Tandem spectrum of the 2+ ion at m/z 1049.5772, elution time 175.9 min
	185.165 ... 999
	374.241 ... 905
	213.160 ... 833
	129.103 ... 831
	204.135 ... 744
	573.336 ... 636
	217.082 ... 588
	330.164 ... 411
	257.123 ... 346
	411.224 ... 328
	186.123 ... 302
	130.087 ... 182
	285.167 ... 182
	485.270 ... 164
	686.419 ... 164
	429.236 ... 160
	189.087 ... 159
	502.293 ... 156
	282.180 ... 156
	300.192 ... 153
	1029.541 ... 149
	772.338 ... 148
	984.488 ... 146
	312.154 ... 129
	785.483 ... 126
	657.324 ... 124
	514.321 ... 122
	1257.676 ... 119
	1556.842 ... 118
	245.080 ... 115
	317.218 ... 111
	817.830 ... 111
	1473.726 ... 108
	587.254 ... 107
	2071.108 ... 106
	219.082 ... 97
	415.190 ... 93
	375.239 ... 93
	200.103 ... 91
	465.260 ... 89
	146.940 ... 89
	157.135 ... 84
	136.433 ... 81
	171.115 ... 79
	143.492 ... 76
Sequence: VISELN(deam)GKNIEDVIAQGIGK - about even / VISELNGKN(deam)IEDVIAQGIGK - about even
Taxon: Homo sapiens | Neutral mass: 2097.140 Da
Peak assignments, taking the likeliest candidate:
- 129.103: y1-H2O
- 130.087: y1-NH3
- 171.115: internal GI
- 185.165: a2
- 186.123: y2-H2O
- 189.087: internal SE-CO
- 200.103: internal AQ
- 204.135: y2
- 213.160: b2
- 217.082: internal SE
- 257.123: internal AQG
- 282.180: b3-H2O
- 300.192: b3
- 312.154: internal ISE-H2O
- 317.218: y3
- 330.164: internal ISE
- 374.241: y4
- 411.224: b4-H2O
- 429.236: b4
- 485.270: y5-NH3
- 502.293: y5
- 573.336: y6
- 657.324: b12++
- 686.419: y7
- 785.483: y8
- 1029.541: y10
- 1556.842: y15

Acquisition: Biological source: Homo sapiens. Experimental condition: material: fibroblast cells; treatment: interleukin 1-beta; extract: nuclear protein fraction; method: data-dependent LC-MS/MS, Q Exactive, label-free. Digestion enzyme: trypsin. The fragments were produced by HCD.